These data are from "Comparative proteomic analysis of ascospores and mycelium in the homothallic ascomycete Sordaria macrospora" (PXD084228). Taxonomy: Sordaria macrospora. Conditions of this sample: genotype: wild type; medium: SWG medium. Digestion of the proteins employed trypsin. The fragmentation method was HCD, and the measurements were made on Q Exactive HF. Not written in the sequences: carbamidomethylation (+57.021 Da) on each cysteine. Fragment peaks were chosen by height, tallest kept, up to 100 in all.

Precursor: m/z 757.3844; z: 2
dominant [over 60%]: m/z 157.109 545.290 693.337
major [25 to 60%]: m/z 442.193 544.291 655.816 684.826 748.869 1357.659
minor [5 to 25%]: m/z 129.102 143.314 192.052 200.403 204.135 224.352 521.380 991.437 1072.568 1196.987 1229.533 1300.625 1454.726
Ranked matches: {"RGPLVVYSAETDGK with a sodium ion in place of a proton (+21.982 Da); the site is not settled": 0.40}
Neutral mass: 1512.754 Da
Fragment ions:
748.869: prec-NH3++
1357.659: y13+
442.193: y4+
655.816: b12++
1300.625: y12+
1072.568: b10+
204.135: y2+
991.437: y9+
129.102: y1-H2O+